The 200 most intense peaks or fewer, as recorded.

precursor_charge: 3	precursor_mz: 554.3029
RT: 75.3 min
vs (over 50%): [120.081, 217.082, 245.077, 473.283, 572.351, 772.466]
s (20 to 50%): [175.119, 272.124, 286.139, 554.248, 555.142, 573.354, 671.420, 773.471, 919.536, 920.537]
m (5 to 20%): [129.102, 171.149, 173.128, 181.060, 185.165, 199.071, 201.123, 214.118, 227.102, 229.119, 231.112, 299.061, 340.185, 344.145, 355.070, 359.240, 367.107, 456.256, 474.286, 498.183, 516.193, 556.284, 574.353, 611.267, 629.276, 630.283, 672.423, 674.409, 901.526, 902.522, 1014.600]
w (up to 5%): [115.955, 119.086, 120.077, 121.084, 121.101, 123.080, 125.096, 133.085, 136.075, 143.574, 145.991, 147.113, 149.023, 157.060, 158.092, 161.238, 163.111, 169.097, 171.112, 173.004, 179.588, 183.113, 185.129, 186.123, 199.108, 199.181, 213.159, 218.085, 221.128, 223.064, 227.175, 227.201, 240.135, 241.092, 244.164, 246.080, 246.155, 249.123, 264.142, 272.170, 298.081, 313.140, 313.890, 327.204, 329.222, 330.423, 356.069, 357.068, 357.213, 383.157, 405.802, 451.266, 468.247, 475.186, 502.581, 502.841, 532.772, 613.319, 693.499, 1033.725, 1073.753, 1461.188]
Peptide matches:
  DEVGDLLFTVVNLAR (99%)
Chemical formula: C74H121N19O24; Monoisotopic mass: 1659.8832 Da; Mass error: +2.2 ppm; Backbone bonds with an ion: 12 of 14; Protein: MazG family protein (COPRO5265_0540, B5Y801); Location: 293-307; Taxon: Coprothermobacter proteolyticus; Observed mass: 1659.887 Da; Order not shown by the fragments: D1-E2, G4-D5
Assignments:
y1: 175.119
y2: 246.155
y3: 359.240
y4: 473.283
y5: 572.351
y6: 671.420
y7: 772.466
y8: 919.536
b2: 245.077
b3: 344.145
b5: 516.193
b6: 629.276
y1-NH3: 158.092
y4-NH3: 456.256
y8-H2O: 901.526
y8-H2O 2+: 451.266
y9-H2O: 1014.600
b4-H2O: 383.157
b5-H2O: 498.183
b6-H2O: 611.267
a2: 217.082
TV-CO internal: 173.128
TV-H2O internal: 183.113
LA internal: 185.129
VN-CO internal: 186.123
LL-CO internal: 199.181
TV internal: 201.123
VN internal: 214.118
FT-CO internal: 221.128
LL internal: 227.175
EV internal: 229.119
FT-H2O internal: 231.112
FT internal: 249.123
VGD internal: 272.124
EVG internal: 286.139
VNL internal: 327.204
immonium F: 120.081
immonium F isotope: 121.084
a2 isotope: 218.085
b2 isotope: 246.080
y4 isotope: 474.286
y5 isotope: 573.354
y5 2nd isotope: 574.353
b6 isotope: 630.283
y6 isotope: 672.423
y7 isotope: 773.471
y8-H2O isotope: 902.522
y8 isotope: 920.537

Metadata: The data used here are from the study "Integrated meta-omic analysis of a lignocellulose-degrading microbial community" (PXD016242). Cleavage enzyme: trypsin. Measured on Q Exactive (HCD).